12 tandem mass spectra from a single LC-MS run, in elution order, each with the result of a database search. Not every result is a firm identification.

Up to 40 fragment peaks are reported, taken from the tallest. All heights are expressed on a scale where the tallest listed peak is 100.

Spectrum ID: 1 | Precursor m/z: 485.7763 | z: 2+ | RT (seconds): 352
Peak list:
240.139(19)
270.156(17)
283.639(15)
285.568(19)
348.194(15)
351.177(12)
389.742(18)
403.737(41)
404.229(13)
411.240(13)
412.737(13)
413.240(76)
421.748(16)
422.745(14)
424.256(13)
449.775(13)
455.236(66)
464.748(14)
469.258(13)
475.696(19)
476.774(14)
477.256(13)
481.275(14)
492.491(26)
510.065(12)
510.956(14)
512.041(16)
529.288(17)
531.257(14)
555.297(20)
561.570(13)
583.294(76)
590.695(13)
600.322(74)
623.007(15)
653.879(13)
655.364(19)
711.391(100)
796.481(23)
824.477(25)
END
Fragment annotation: 270.16 = b2+, 455.24 = b4+, 583.29 = b5+, 711.39 = b6+, 824.48 = b7+, 412.74 = b7++, 283.64 = b5-NH3++, 403.74 = b7-H2O++, 404.23 = b7-NH3++, 555.30 = a5+, 796.48 = a7+, 476.77 = precursor-H2O++, 477.26 = precursor-NH3++
Candidate sequences:
#1 (ac)-ARGQQKIQ - likely, 70%
#2 none of these - long shot, 30%

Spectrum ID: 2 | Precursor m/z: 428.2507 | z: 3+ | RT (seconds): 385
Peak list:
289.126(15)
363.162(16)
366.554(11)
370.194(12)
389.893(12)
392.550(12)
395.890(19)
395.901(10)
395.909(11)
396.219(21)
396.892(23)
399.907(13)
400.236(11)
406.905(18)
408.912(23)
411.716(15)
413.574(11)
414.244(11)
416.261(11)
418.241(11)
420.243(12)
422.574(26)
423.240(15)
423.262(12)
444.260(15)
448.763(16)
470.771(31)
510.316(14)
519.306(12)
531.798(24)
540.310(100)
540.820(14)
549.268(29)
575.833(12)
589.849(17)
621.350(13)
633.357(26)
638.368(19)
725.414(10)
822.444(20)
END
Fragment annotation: 444.26 = y4+, 400.24 = b4+, 420.24 = b8++, 470.77 = b9++, 519.31 = b10++, 822.44 = b8-NH3+, 422.57 = precursor-NH3+++
Candidate sequences:
#1 RSGVSPRVTPRA - likely, 65%
#2 none of these - long shot, 35%

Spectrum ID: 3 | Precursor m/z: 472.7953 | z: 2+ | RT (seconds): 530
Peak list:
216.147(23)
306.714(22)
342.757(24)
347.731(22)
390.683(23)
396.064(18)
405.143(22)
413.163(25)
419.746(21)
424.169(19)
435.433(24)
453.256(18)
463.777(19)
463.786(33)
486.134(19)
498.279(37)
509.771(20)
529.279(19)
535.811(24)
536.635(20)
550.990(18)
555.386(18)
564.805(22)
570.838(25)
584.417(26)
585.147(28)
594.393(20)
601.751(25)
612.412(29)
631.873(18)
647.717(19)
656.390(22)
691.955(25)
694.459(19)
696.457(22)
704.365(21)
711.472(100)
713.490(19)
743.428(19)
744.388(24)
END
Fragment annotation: none
Candidate sequences: no confident match

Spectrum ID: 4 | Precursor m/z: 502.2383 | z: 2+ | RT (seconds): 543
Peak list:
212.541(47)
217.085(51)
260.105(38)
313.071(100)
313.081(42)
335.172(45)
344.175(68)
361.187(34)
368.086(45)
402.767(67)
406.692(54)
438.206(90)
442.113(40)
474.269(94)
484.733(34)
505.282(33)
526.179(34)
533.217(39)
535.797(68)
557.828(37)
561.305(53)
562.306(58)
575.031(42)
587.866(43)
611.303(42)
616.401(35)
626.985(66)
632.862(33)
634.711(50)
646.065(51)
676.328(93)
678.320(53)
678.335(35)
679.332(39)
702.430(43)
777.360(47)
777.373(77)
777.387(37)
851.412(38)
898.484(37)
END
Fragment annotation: 361.19 = y3+, 474.27 = y4+, 561.31 = y5+, 676.33 = y6+, 777.37 = y7+
Candidate sequences:
#1 EPTDSLDAR - very likely, 95%
Elemental formula: C40H66N12O18
Mass error: +0.2 ppm
Species: Mus musculus
Order not fixed by the main ion series: E1-P2, D7-R9

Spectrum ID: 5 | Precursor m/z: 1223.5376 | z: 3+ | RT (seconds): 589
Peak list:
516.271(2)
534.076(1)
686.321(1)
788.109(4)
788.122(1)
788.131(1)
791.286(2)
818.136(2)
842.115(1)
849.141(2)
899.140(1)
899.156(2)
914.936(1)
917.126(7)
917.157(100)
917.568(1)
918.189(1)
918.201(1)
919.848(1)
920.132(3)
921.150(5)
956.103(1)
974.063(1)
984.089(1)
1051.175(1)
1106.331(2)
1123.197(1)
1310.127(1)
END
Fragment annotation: none
Candidate sequences: no reliable match

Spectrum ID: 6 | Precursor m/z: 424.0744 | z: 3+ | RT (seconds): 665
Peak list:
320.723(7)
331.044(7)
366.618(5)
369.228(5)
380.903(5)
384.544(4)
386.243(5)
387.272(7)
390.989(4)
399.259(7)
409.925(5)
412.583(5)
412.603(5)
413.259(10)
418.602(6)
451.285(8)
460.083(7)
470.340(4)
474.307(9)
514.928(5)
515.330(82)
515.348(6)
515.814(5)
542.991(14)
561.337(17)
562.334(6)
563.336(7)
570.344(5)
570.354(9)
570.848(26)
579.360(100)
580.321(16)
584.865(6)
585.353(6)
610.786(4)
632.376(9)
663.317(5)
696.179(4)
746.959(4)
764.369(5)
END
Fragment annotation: none
Candidate sequences: unidentified

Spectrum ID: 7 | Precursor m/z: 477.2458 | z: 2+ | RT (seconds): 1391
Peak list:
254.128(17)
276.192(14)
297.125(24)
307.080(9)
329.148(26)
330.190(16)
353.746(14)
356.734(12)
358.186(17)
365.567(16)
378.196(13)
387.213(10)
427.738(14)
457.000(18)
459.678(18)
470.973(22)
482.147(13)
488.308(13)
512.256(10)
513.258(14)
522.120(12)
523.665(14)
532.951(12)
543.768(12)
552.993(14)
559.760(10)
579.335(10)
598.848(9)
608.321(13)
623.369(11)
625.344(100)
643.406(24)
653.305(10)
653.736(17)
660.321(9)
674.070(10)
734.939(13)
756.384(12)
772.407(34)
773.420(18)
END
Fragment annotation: 329.15 = y2+, 358.19 = b3+, 512.26 = b5+, 625.34 = b6+, 772.41 = b7+, 378.20 = b7-NH3++, 330.19 = a3+
Candidate sequences:
#1 SNRPGLFY - likely, 75%
#2 none of these - long shot, 25%

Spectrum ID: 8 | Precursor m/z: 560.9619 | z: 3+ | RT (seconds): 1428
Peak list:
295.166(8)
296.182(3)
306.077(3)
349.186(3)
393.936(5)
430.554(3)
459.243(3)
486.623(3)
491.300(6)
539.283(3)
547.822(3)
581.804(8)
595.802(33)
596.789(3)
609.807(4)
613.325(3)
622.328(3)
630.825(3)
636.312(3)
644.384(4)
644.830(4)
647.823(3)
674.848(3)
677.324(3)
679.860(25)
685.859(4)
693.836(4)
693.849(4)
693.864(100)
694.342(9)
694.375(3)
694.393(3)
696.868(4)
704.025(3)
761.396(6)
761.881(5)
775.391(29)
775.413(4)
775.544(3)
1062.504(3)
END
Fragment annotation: 295.17 = y2+, 595.80 = b12++, 693.86 = b14++, 775.39 = b15++
Candidate sequences:
#1 KGNYSERVGAGAPVYL - toss-up, 60%
#2 none of these - toss-up, 40%

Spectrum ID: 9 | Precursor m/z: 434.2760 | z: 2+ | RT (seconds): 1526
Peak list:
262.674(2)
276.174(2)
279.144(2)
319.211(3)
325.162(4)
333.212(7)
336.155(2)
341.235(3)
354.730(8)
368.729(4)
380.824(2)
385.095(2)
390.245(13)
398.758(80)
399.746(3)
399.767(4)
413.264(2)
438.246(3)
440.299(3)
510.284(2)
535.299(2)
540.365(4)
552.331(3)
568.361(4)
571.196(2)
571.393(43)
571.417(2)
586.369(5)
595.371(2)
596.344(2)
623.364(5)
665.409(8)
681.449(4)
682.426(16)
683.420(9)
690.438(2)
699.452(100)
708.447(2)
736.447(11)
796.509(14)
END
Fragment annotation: 571.39 = y5+, 699.45 = y6+, 796.51 = y7+, 398.76 = y7++, 510.28 = b5+, 623.36 = b6+, 736.45 = b7+, 368.73 = b7++, 682.43 = y6-NH3+, 390.25 = y7-NH3++, 279.14 = b3-H2O+, 595.37 = a6+, 440.30 = int(GRLL), 552.33 = int(PQGRL), 665.41 = int(PQGRLL)
Candidate sequences:
#1 APQGRLLI - very likely, 95%
Elemental formula: C39H70N12O10
Mass error: +4.2 ppm
Species: Mus musculus
Order not fixed by the main ion series: G4-R5

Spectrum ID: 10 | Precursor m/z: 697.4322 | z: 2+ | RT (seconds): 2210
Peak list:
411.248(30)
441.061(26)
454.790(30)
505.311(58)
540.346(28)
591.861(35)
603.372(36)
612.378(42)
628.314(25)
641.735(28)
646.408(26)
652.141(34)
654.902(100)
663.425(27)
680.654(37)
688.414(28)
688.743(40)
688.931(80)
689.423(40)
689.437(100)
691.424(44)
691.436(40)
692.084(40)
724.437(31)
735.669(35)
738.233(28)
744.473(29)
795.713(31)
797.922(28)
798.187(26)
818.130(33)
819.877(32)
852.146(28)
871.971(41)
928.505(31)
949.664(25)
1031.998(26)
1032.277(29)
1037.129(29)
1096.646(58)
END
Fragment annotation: none
Candidate sequences: unidentified

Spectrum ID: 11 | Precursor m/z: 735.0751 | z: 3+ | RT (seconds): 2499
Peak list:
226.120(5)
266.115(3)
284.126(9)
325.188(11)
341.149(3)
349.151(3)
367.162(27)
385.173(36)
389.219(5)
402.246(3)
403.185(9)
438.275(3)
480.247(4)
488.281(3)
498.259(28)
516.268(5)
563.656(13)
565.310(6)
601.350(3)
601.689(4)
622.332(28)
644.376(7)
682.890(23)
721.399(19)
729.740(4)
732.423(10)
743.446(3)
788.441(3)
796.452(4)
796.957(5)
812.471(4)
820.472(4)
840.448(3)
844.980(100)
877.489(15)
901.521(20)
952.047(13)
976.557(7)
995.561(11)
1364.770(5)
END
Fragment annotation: none
Candidate sequences: no confident match

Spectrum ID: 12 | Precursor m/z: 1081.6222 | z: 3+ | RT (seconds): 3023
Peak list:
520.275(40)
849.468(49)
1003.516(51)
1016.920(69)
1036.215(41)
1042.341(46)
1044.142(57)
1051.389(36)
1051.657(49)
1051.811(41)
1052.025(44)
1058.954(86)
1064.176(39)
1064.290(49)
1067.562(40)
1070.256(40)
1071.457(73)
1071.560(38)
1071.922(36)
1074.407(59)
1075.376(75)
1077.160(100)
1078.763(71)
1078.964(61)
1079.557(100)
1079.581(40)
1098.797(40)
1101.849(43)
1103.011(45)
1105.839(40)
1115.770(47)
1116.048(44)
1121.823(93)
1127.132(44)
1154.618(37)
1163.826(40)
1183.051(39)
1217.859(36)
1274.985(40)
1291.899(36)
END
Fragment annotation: none
Candidate sequences: none found

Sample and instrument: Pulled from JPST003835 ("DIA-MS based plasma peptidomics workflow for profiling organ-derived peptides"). The sample analysed here came from Mus musculus. Endogenous peptide extraction from mouse plasma (6 µL equivalent) and organs (400 µg equivalent); timsTOF HT LC-MS with DDA and DIA acquisition; some liver DDA runs compare precursor charge ranges 1-5 and 2-5. Sample details: material: liver; extract: endogenous peptide extract. There was no protease digestion in this experiment. Acquisition was done on timsTOF HT.